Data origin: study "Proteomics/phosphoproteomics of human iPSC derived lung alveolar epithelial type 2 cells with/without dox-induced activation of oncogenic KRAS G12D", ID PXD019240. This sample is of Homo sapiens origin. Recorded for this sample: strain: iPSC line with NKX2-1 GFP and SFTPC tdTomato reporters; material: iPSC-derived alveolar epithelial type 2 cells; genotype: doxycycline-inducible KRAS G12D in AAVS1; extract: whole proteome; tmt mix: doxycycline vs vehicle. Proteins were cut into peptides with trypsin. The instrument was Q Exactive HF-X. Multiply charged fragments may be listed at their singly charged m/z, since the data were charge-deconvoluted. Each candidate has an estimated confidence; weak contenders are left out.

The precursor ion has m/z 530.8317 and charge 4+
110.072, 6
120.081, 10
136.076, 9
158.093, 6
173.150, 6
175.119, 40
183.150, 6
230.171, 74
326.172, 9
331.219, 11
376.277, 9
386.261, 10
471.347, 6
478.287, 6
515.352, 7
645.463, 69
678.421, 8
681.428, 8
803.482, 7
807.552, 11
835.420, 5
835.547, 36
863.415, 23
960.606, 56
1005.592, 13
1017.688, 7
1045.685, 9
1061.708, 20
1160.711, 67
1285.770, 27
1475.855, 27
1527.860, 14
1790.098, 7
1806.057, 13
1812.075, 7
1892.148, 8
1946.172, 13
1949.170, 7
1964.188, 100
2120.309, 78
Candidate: [TMT6plex]-TFK[TMT6plex]PIDLSDLK[TMT6plex]R
Certainty: 0.99
Theoretical neutral mass: 2119.2974 Da; Precursor error: +0.2 ppm; Intensity explained: 66%; Cleavages seen: 7 of 11; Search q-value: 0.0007; Measured neutral mass: 2119.298 Da; Residues whose order the peaks leave open: P4-I5, L7-D9, L10-K11
Assigned peaks: 175.119 -> y_1; 645.463 -> y_3; 960.606 -> y_6; 1285.770 -> y_9; 1790.098 -> y_11; 331.219 -> b_1; 478.287 -> b_2; 835.547 -> b_3; 1045.685 -> b_5; 1160.711 -> b_6; 1475.855 -> b_9; 158.093 -> y_1-NH3; 515.352 -> y_2-NH3; 807.552 -> a_3; 1017.688 -> a_5; 2120.309 -> precursor; 326.172 -> int(PID); 471.347 -> int(LK[TMT6plex]); 120.081 -> imm F; 230.171 -> whole tag